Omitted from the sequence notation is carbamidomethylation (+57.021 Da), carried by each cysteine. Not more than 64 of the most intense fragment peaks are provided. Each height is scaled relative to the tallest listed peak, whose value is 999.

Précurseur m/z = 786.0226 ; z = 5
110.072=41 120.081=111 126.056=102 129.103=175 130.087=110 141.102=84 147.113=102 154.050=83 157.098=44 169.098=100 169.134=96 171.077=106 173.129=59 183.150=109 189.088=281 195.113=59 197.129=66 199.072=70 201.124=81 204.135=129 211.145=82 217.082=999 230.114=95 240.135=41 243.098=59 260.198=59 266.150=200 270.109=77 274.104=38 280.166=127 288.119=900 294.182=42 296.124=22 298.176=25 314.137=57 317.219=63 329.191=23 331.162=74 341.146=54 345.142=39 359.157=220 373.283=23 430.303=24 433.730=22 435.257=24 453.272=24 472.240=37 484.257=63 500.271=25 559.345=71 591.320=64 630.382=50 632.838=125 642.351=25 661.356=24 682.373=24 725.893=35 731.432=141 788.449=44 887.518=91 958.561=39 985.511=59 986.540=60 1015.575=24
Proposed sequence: no confident match
Precursor neutral mass: 3925.077 Da

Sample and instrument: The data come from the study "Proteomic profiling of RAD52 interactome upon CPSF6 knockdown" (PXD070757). Taxonomy: Homo sapiens. Sample details: strain: HEK293T; material: cells; treatment: RAD52-FLAG bait; extract: anti-FLAG immunoprecipitation. The proteins were cleaved with trypsin. Peptides were fragmented with HCD and the spectra were recorded on Q Exactive.